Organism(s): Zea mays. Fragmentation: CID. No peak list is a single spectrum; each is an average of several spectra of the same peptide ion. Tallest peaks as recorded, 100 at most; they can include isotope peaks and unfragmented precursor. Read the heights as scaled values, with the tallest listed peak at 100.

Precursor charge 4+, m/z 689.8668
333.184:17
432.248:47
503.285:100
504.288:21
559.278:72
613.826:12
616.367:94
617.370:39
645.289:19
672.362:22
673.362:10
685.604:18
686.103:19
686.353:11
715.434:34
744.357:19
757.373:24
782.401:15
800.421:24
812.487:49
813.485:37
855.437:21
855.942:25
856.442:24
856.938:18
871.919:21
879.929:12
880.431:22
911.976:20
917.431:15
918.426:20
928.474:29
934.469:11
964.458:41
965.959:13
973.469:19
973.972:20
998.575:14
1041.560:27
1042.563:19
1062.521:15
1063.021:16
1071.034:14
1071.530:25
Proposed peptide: QELLHANQIFAQHPMWPVIAVTGR - 90%
Mods: none; Calculated monoisotopic mass: 2755.4381 Da; Backbone bonds with an ion: 10 of 23; Residues whose order the peaks leave open: Q1-Q8, F10-H13, P14-M15, T22-R24
Peaks accounted for: 333.184 [y3]; 432.248 [y4]; 503.285 [y5]; 616.367 [y6]; 715.434 [y7]; 812.487 [y8]; 998.575 [y9]; 613.826 [y11^2]; 855.437 [y15^2]; 911.976 [y16^2]; 934.469 [b8]; 879.929 [b15^2]; 1071.034 [b18^2]; 917.431 [b8-NH3]; 757.373 [b13-NH3^2]; 964.458 [b16-NH3^2]; 1062.521 [b18-NH3^2]; 685.604 [precursor-NH3^4]; 504.288 [y5 M+1]; 617.370 [y6 M+1]; 813.485 [y8 M+1]; 855.942 [y15^2 M+1]; 856.442 [y15^2 M+2]; 856.938 [y15^2 M+3]; 880.431 [b15^2 M+1]; 1063.021 [b18-NH3^2 M+1]; 1071.530 [b18^2 M+1]